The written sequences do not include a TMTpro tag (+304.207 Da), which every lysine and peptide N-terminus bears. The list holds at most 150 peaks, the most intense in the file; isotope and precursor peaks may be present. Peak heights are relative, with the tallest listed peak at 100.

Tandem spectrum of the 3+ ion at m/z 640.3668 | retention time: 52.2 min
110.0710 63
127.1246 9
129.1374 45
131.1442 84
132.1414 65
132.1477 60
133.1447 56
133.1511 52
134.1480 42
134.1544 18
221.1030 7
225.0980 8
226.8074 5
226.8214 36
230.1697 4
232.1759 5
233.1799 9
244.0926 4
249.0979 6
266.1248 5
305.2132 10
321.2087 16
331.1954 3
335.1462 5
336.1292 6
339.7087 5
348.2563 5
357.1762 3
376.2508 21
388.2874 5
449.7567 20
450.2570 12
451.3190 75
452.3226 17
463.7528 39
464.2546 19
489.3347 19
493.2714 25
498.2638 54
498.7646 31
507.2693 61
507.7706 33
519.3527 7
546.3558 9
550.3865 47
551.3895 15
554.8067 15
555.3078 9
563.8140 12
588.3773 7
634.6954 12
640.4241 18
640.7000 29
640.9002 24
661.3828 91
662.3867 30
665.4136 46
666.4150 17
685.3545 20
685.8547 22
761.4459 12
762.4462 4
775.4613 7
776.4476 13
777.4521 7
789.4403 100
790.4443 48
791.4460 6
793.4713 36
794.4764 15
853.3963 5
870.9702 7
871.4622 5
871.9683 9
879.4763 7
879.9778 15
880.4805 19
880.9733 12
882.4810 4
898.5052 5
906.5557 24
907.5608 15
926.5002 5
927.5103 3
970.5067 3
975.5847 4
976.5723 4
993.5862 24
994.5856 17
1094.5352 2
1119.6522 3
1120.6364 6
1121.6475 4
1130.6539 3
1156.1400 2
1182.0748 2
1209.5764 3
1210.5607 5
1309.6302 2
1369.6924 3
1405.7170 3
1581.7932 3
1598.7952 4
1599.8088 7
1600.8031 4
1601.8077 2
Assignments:
451.3190,y1 +K
550.3865,y2 +V
665.4136,y3 +D
793.4713,y4 +Q
906.5557,y5 +L
993.5862,y6 +S
1130.6539,y7 +H
376.2508,b1 +A
489.3347,b2 +L
546.3558,b3 +G
661.3828,b4 +D
789.4403,b5 +Q
926.5002,b6 +H
463.7528,b6^2
507.2693,b7^2 +S
563.8140,b8^2 +L
1369.6924,b10 +QD
685.3545,b10^2
775.4613,y4-H2O
776.4476,y4-NH3
975.5847,y6-H2O
498.2638,b7-H2O^2
554.8067,b8-H2O^2
348.2563,a1
761.4459,a5
898.5052,a6
634.6954,precursor-NH3^3
225.0980,int HS
244.0926,int DQ
266.1248,int QH
357.1762,int LQD
110.0710,immonium H
305.2132,tag ion
127.1246,tag reporter
129.1374,tag reporter
131.1442,tag reporter
132.1414,tag reporter
132.1477,tag reporter
133.1447,tag reporter
133.1511,tag reporter
134.1480,tag reporter
134.1544,tag reporter
452.3226,y1 M+1
464.2546,b6^2 M+1
498.7646,b7-H2O^2 M+1
507.7706,b7^2 M+1
551.3895,y2 M+1
555.3078,b8-H2O^2 M+1
662.3867,b4 M+1
666.4150,y3 M+1
685.8547,b10^2 M+1
762.4462,a5 M+1
777.4521,y4-NH3 M+1
790.4443,b5 M+1
791.4460,b5 M+2
794.4764,y4 M+1
907.5608,y5 M+1
927.5103,b6 M+1
994.5856,y6 M+1
Sequences that fit:
- ALGDQHSLQDVK - confident
Calculated mass: 1918.0769 Da | Explained intensity: 80% | Bonds covered: 11 of 11 | Precursor neutral mass: 1918.079 Da

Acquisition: The digesting enzyme was trypsin. The instrument in this experiment was Orbitrap Fusion Lumos.